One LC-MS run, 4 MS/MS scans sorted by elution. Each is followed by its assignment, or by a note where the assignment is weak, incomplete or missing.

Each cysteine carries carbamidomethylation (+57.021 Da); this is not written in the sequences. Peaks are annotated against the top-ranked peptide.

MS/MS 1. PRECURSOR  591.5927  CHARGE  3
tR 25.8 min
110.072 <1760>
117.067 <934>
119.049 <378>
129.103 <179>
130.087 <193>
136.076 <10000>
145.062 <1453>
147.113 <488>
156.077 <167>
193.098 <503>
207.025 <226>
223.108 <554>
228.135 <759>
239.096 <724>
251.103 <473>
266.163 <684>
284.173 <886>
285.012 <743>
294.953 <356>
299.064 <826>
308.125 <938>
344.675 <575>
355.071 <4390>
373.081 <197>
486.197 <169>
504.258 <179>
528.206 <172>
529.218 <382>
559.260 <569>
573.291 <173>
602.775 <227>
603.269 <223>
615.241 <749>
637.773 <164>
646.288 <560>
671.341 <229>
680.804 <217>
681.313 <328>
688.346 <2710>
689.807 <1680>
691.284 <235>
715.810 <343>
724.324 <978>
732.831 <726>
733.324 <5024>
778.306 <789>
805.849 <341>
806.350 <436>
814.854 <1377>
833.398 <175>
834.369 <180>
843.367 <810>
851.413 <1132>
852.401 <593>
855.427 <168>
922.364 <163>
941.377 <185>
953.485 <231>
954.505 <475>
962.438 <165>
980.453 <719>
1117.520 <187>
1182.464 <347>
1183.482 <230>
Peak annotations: {"110.07": "imm H", "117.07": "a2", "129.10": "y1-H2O", "130.09": "y1-NH3", "136.08": "imm Y", "145.06": "b2", "147.11": "y1", "223.11": "internal-YS-CO", "251.10": "internal-YS", "266.16": "y2-H2O", "284.17": "y2", "308.13": "b3", "344.68": "y6²⁺", "504.26": "y4", "559.26": "y9²⁺", "602.78": "y10²⁺", "637.77": "y11-NH3²⁺", "646.29": "y11²⁺", "680.80": "y12-H2O²⁺", "688.35": "y6", "689.81": "y12²⁺", "724.32": "y13-H2O²⁺", "733.32": "y13²⁺", "805.85": "y14-H2O²⁺", "806.35": "y14-NH3²⁺", "814.85": "y14²⁺", "833.40": "y7-H2O", "843.37": "y15²⁺", "851.41": "y7", "922.36": "b9", "962.44": "y8-H2O", "980.45": "y8", "1117.52": "y9", "1182.46": "b11"}
Possible peptides:
- SGYSSSSHQ[Deamidated]YPSGYHK [firm]
Share of listed intensity explained: 70%
Protein's organism: Homo sapiens

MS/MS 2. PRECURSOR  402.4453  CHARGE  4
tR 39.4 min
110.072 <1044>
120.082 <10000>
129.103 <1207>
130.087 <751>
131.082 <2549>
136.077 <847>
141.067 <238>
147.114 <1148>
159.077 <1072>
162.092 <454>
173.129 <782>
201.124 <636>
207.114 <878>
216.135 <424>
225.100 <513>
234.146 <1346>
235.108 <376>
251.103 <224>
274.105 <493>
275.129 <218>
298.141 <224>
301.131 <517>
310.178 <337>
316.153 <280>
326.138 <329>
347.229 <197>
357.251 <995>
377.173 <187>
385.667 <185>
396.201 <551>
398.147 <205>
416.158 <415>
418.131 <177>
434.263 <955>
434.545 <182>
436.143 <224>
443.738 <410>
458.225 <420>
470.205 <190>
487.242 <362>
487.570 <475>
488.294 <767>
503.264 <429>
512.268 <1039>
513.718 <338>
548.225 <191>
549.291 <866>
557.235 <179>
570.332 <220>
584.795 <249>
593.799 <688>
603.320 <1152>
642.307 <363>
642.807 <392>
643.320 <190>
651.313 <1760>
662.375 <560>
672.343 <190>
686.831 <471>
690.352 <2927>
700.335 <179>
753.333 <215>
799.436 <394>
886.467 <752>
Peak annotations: {"110.07": "imm H", "120.08": "imm F", "129.10": "y1-H2O", "130.09": "y1-NH3", "131.08": "internal-SA-CO", "136.08": "imm Y", "141.07": "internal-SA-H2O", "147.11": "y1", "159.08": "internal-SA", "173.13": "internal-SL-CO", "201.12": "internal-SL", "207.11": "a2", "216.14": "y2-H2O", "225.10": "internal-HS", "234.15": "y2", "235.11": "b2", "274.11": "internal-SAD", "298.14": "internal-LDS-H2O", "301.13": "internal-YH", "316.15": "internal-LDS", "347.23": "y3", "396.20": "y10³⁺", "416.16": "internal-DYH", "434.26": "y4", "434.55": "y11³⁺", "443.74": "y8²⁺", "458.23": "y12³⁺", "503.26": "y9-H2O²⁺", "512.27": "y9²⁺", "549.29": "y5", "584.80": "y10-H2O²⁺", "593.80": "y10²⁺", "642.31": "y11-H2O²⁺", "642.81": "y11-H2O²⁺ 13C", "651.31": "y11²⁺", "662.38": "y6", "686.83": "y12²⁺", "799.44": "y7", "886.47": "y8"}
Possible peptides:
- FSADYHSHLDSLSK [firm]
Share of listed intensity explained: 77%
Protein's organism: Homo sapiens

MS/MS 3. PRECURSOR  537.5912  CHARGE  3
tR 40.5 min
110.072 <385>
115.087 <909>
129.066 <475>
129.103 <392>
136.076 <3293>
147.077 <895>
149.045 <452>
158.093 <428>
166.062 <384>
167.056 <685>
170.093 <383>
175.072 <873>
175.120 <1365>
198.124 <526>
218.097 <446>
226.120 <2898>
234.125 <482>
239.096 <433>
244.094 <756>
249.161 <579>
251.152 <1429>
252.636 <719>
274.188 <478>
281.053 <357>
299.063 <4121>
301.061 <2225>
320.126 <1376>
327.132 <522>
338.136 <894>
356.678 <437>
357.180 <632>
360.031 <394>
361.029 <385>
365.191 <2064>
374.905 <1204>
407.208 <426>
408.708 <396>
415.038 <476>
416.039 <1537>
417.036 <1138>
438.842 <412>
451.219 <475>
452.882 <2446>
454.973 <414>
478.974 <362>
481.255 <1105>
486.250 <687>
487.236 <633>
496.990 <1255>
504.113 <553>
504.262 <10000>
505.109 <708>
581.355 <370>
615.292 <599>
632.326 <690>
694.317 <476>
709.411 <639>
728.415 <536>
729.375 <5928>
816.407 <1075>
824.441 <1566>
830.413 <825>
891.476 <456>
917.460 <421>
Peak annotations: {"136.08": "imm Y", "147.08": "a2", "158.09": "y1-NH3", "175.07": "b2", "175.12": "y1", "198.12": "internal-PQ-CO", "226.12": "internal-PQ", "244.09": "internal-N[Deamidated]Q", "252.64": "y4²⁺", "320.13": "b3-H2O", "338.14": "b3", "356.68": "y6-NH3²⁺", "357.18": "internal-LN[Deamidated]Q", "365.19": "y6²⁺", "407.21": "y3", "408.71": "y7²⁺", "451.22": "b4", "486.25": "y4-H2O", "487.24": "y4-NH3", "504.26": "y4", "615.29": "y5-NH3", "632.33": "y5", "729.38": "y6", "816.41": "y7", "917.46": "y8"}
Possible peptides:
- SSYLN[Deamidated]QTSPQPTMR [tentative]
- SSYLNQ[Deamidated]TSPQPTMR [tentative]
The fragments leave the site open.
Protein's organism: Homo sapiens

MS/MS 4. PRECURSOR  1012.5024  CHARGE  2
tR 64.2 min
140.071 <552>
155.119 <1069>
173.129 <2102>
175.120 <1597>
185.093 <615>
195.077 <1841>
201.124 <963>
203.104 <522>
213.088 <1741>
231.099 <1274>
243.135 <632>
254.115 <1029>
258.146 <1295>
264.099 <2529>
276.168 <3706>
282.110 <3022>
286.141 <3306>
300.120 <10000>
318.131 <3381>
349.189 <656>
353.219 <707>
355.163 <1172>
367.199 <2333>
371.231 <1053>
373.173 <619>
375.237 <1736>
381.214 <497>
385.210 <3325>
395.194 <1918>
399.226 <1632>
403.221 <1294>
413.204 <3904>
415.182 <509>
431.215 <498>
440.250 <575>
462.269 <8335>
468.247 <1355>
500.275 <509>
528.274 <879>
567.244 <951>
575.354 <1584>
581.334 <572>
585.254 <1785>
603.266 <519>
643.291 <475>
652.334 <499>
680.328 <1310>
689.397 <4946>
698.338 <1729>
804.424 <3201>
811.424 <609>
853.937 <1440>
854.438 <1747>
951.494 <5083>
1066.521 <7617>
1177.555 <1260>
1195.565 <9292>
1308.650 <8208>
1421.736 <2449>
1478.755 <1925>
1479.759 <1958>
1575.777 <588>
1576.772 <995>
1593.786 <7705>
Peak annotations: {"173.13": "internal-SI-CO", "175.12": "y1", "201.12": "internal-SI", "203.10": "a2", "213.09": "b2-H2O", "231.10": "b2", "243.14": "internal-LE", "276.17": "y2", "286.14": "internal-IN[Deamidated]G", "300.12": "b3-H2O", "318.13": "b3", "373.17": "internal-SIN[Deamidated]G", "375.24": "y3", "399.23": "internal-IN[Deamidated]GL", "403.22": "a4", "413.20": "b4-H2O", "431.22": "b4", "462.27": "y4", "575.35": "y5", "585.25": "b6-H2O", "603.27": "b6", "689.40": "y6", "698.34": "b7-H2O", "804.42": "y7", "811.42": "b8-H2O", "853.94": "y15²⁺", "854.44": "y15²⁺ 13C", "951.49": "y8", "1066.52": "y9", "1177.56": "y10-H2O", "1195.57": "y10", "1308.65": "y11", "1421.74": "y12", "1478.76": "y13", "1479.76": "y13 13C", "1575.78": "y14-H2O", "1576.77": "y14-H2O 13C", "1593.79": "y14"}
Possible peptides:
- ETSIN[Deamidated]GLLEDFDNISVTR [firm]
Share of listed intensity explained: 78%
Protein's organism: Homo sapiens

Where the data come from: This sample is of Homo sapiens origin. Proteins were cut into peptides with trypsin. Fragmentation by HCD.